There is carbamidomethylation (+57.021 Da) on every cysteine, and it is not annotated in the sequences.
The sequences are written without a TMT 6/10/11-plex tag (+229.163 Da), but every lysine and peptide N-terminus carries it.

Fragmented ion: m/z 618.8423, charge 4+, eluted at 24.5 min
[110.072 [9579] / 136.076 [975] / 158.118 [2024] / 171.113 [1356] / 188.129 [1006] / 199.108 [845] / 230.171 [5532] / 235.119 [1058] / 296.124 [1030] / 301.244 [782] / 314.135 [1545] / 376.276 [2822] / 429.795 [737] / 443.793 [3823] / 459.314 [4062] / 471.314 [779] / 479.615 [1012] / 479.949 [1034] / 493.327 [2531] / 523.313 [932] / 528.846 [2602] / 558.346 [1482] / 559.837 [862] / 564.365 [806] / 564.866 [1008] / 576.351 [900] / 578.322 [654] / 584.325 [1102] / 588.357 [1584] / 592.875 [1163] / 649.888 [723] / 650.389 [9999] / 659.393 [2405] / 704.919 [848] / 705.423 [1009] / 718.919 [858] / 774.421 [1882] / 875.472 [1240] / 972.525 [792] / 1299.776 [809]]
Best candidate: VKAEVAAGDHPTDAEM(ox)K, near certain
Calculated mass: 2471.3299 Da
Explained intensity: 85%
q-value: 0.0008
Observed mass: 2471.340 Da
Order not shown by the fragments: V1-E4, P11-E15
Annotation:
- 110.072: imm. H
- 171.113: internal-VA
- 199.108: internal-PT
- 230.171: tag ion
- 235.119: internal-HP
- 296.124: internal-PTD-H2O
- 301.244: a1
- 314.135: internal-PTD
- 376.276: y1
- 443.793: b4^2+
- 459.314: y2-CH4SO
- 479.615: b10^3+
- 479.949: b10^3+ M+1
- 493.327: b5^2+
- 523.313: y2
- 528.846: b6^2+
- 558.346: internal-KAE
- 564.365: b7^2+
- 564.866: b7^2+ M+1
- 588.357: y3-CH4SO
- 592.875: b8^2+
- 650.389: b9^2+
- 659.393: y4-CH4SO
- 718.919: b10^2+
- 774.421: y5-CH4SO
- 875.472: y6-CH4SO
- 972.525: y7-CH4SO
- 1299.776: b9

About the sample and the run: The biological source of the sample is Mus musculus. Sample conditions: strain: C57BL/6 background; material: tibialis anterior muscle; health: mixed: healthy and Duchenne muscular dystrophy models; time: 80 weeks of age; multiplexed genotypes: wild type, mdx, mdx52 (3 mice each); fraction: IEF fraction 66. The peptides come from proteins digested with trypsin. Fragmentation was carried out by HCD, with Q Exactive as the instrument.